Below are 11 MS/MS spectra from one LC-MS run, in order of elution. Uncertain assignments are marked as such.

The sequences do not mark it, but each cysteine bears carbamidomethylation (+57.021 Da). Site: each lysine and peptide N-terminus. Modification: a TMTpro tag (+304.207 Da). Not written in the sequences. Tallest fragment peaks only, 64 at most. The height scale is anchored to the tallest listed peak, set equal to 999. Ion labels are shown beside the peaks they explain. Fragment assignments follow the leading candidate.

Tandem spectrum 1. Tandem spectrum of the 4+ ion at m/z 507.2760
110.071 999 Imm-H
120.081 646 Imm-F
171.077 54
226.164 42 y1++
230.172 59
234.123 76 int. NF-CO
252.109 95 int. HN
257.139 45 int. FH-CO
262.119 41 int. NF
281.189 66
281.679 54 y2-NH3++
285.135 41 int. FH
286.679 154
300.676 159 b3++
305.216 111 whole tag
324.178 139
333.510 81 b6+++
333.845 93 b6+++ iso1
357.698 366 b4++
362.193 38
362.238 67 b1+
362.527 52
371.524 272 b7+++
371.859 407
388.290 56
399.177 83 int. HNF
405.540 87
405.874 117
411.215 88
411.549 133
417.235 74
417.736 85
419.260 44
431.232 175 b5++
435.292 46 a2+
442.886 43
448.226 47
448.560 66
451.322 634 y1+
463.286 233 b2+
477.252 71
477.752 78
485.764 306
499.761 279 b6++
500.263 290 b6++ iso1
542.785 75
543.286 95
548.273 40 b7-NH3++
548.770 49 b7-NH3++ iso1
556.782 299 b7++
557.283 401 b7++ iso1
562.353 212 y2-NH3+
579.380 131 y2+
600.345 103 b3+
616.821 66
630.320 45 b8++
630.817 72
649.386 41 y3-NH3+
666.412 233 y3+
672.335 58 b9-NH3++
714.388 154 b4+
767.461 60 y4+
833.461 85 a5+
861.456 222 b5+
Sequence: GTHNFHNFTSQK
Chance of being right: 99%
Not ruled out: nothing close

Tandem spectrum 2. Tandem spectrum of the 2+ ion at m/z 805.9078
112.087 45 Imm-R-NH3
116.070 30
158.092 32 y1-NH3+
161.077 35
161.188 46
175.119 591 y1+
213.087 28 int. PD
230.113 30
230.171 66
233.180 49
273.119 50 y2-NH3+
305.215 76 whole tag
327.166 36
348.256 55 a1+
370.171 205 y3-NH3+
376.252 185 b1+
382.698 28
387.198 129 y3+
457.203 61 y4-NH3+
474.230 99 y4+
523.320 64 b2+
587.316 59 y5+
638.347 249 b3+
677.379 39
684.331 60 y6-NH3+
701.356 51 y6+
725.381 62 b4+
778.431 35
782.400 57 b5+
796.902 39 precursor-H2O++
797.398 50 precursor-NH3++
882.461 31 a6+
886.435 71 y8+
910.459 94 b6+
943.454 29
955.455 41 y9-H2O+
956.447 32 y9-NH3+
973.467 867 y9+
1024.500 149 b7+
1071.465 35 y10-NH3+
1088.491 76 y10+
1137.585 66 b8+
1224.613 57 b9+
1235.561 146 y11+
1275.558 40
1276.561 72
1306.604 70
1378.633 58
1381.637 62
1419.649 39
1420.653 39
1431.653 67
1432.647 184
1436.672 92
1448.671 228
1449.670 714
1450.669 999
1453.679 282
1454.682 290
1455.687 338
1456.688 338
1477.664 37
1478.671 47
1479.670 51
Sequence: AFDSGQNLSPDR
Chance of being right: 99%
Not ruled out: nothing close

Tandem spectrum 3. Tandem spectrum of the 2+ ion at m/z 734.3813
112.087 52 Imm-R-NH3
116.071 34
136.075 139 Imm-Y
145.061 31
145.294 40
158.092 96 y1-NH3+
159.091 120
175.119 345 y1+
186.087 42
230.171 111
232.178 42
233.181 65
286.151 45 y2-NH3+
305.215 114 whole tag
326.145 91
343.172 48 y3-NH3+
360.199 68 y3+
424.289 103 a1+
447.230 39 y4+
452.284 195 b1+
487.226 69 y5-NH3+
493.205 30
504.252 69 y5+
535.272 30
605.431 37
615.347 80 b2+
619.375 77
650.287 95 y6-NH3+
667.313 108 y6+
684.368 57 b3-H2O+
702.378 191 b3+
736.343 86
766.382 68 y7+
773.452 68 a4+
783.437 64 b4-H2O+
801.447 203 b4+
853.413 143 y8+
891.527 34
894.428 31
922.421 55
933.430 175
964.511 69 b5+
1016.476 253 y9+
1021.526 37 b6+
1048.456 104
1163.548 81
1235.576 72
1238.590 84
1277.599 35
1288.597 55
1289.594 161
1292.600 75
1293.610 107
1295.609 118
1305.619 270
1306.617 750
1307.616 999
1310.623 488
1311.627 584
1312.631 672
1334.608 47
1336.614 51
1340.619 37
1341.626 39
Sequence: FYSVYGSGQR
Chance of being right: 99%
Not ruled out: nothing close

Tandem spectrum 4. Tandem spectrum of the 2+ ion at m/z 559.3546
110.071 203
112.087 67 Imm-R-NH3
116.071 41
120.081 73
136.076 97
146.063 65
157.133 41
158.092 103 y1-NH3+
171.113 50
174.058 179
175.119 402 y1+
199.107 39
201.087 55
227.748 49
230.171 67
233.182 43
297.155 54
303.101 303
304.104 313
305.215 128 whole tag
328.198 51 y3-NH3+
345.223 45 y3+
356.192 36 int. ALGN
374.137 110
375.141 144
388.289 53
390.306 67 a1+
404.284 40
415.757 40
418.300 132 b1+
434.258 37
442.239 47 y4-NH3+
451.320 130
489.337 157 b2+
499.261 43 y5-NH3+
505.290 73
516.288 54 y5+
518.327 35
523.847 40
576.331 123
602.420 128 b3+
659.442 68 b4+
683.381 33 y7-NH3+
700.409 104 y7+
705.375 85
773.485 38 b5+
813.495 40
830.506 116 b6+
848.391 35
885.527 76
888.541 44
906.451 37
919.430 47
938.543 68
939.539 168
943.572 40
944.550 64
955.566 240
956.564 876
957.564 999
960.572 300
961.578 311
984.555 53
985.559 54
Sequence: LALGNGLR
Chance of being right: 65%
Not ruled out: LAIGNGIR (confidence 35%)

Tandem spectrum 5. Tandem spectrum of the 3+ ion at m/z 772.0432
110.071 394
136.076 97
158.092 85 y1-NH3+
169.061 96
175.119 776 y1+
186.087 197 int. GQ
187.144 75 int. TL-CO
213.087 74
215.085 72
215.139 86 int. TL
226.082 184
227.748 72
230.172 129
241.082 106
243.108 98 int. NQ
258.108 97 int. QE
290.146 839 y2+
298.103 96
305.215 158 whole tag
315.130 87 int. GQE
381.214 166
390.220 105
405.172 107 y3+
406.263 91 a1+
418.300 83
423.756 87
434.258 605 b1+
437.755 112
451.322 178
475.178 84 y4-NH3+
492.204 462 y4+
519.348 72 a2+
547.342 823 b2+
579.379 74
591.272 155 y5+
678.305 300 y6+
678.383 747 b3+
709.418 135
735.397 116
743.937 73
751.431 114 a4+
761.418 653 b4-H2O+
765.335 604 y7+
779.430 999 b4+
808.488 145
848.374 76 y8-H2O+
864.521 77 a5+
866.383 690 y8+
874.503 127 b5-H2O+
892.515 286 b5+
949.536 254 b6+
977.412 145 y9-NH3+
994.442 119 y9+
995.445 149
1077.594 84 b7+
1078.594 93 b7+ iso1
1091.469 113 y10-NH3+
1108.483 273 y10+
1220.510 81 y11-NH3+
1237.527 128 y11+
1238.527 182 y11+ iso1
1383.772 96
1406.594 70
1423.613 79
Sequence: EIMTLGQENQTSSVSDDR
Chance of being right: 99%
Not ruled out: nothing close

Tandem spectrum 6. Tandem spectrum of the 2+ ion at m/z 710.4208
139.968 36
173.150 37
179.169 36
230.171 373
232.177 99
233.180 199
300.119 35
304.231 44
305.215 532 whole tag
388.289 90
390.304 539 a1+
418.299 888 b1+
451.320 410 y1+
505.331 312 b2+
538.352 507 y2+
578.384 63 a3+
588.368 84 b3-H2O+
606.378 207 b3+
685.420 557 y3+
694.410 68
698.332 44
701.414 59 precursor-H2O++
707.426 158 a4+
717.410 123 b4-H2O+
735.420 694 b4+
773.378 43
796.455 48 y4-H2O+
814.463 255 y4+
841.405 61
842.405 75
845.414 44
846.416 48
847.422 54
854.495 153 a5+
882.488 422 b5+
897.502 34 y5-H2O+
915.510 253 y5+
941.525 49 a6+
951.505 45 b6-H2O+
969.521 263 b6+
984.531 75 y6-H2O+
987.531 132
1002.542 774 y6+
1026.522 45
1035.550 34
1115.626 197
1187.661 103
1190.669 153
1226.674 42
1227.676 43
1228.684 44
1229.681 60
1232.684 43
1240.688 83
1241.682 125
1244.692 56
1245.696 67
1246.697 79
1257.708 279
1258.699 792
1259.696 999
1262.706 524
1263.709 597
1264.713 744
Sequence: ISTEFSK
Chance of being right: 99%
Not ruled out: nothing close

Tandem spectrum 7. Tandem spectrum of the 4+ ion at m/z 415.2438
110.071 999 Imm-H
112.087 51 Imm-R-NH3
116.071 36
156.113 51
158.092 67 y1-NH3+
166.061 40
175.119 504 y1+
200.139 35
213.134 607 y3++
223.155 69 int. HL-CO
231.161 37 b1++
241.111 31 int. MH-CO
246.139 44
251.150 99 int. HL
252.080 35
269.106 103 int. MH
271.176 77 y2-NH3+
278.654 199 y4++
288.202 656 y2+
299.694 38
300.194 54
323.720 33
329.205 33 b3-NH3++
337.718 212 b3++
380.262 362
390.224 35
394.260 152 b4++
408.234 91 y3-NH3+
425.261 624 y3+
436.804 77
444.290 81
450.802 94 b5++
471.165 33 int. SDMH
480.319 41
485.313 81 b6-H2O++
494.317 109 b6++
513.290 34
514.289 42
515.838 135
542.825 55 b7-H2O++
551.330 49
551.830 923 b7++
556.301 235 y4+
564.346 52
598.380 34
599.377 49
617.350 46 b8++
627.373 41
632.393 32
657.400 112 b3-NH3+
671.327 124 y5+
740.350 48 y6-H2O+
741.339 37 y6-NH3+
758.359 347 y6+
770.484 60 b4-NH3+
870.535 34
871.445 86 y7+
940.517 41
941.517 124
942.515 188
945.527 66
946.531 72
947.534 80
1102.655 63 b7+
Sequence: RVNILSDMHLR
Chance of being right: 99%
Not ruled out: nothing close

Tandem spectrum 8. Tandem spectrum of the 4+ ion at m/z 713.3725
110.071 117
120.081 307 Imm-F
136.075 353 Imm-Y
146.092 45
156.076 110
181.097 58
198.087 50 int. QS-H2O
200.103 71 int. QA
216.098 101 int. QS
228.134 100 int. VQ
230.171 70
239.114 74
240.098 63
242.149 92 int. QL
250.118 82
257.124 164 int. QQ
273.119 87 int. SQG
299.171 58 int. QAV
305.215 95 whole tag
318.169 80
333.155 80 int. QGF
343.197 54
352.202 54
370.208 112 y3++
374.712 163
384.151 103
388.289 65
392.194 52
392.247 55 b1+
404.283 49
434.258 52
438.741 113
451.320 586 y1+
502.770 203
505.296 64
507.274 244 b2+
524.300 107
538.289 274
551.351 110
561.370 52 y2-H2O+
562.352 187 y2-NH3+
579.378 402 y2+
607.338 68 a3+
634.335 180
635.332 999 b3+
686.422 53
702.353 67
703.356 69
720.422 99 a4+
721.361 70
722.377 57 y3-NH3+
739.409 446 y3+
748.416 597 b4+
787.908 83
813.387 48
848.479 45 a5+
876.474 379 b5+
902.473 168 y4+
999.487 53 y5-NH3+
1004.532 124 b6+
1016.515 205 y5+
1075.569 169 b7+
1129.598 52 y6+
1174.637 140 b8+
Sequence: SDQLQQAVQSQGFINYCQK
Chance of being right: 99%
Not ruled out: nothing close

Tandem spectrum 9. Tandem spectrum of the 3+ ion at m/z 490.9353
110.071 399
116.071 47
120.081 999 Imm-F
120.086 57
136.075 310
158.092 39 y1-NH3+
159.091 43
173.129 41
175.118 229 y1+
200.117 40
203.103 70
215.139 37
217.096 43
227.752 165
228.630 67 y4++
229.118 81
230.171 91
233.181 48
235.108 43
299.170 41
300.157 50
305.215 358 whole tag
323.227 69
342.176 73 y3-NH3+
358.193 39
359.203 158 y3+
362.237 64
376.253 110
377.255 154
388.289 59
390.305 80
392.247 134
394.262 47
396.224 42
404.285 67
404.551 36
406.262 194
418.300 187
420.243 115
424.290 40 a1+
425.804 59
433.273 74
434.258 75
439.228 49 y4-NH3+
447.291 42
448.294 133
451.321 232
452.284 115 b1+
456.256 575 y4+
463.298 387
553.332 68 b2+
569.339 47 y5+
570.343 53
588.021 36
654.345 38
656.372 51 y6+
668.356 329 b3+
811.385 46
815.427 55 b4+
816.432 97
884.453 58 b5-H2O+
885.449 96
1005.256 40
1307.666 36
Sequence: FTDFSLPPSR
Chance of being right: 99%
Not ruled out: nothing close

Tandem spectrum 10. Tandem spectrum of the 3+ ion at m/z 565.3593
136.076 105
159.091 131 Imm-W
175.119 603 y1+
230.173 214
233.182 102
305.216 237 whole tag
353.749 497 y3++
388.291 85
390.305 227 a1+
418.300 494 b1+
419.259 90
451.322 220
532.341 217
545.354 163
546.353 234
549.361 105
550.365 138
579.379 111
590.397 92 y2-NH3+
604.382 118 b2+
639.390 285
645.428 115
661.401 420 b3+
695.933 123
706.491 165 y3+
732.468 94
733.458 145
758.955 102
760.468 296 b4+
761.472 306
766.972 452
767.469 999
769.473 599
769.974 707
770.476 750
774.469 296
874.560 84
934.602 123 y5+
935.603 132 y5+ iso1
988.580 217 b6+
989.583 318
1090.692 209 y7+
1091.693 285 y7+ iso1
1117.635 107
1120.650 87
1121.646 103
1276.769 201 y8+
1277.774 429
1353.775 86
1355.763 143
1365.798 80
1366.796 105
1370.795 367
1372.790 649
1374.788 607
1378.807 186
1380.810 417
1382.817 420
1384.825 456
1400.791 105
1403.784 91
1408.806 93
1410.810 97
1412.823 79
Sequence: LWGVIDVKR
Chance of being right: 99%
Not ruled out: nothing close

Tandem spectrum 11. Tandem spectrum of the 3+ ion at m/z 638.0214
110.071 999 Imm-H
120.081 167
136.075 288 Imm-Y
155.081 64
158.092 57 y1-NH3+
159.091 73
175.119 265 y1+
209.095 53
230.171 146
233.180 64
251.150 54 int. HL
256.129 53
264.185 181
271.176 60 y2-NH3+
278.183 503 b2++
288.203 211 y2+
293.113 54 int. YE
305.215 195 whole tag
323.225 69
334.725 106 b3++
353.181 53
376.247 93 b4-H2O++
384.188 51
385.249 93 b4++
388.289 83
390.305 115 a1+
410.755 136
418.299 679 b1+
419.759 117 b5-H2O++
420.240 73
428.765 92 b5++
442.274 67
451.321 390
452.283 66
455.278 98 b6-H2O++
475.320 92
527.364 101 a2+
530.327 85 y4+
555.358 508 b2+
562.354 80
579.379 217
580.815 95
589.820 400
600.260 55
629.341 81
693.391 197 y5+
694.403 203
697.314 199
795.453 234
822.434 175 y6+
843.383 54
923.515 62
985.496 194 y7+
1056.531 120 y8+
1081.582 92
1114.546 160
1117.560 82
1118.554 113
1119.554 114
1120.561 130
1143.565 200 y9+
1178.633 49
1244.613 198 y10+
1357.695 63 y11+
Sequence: LHLTSAYEYLELR
Chance of being right: 99%
Not ruled out: nothing close

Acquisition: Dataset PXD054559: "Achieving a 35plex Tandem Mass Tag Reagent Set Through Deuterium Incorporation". The material is from Homo sapiens. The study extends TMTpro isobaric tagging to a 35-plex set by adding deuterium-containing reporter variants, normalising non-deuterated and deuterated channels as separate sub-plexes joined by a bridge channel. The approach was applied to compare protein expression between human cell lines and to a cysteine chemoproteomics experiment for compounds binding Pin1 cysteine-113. Conditions of this sample: material: cells. Digested with trypsin. Method used for fragmentation: HCD.